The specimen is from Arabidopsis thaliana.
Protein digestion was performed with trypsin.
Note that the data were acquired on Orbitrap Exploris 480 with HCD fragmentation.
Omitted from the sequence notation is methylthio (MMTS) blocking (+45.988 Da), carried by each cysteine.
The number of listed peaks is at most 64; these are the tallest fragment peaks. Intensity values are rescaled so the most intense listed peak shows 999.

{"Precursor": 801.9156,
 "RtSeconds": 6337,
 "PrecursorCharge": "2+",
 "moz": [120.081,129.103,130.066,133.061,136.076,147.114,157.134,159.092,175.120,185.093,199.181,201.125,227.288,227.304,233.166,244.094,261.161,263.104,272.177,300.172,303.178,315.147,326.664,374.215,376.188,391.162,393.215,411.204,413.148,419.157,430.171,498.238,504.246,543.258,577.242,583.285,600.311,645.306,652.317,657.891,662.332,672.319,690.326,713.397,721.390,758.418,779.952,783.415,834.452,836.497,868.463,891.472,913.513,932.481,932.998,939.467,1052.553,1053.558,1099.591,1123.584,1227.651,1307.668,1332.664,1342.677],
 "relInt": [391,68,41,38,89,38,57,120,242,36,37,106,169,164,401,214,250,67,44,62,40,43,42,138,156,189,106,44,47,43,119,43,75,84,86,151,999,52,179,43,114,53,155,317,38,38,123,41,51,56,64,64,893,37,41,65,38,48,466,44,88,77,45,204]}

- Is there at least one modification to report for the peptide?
  No, none.

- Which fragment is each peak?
  y_1 +R at 175.120, y_2 +Q at 303.178, y_3 +A at 374.215, y_5 +PE at 600.311, y_6 +L at 713.397, y_8 +LS at 913.513, y_9 +W at 1099.591, y_10 +Q at 1227.651, y_11 +D at 1342.677, b_2 +LF at 261.161, b_3 +D at 376.188, b_4 +Q at 504.246, b_5 +W at 690.326, y_5-NH3 at 583.285, b_5-H2O at 672.319, a_2 at 233.166, a_5 at 662.332, internal LS at 201.125, internal DQ at 244.094, internal FD at 263.104, internal WL-CO at 272.177, internal WL at 300.172, internal QW at 315.147, internal FDQ at 391.162, internal DQW at 430.171, internal DQWL at 543.258, internal FDQW at 577.242, imm. F at 120.081, imm. W at 159.092

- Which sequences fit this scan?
  LFDQWLSLPEAQR
Probability: 99%

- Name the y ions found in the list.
  y1, y2, y3, y5, y6, y8, y9, y10 and y11.

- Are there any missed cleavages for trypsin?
  No missed cleavages.

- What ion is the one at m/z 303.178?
  The ion y_2 gives the peak at m/z 303.178; it corresponds to the last 2 residues (QR), charge 1+.

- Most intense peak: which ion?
  The m/z 600.311 peak is y_5, meaning the last 5 residues (PEAQR), charge 1+.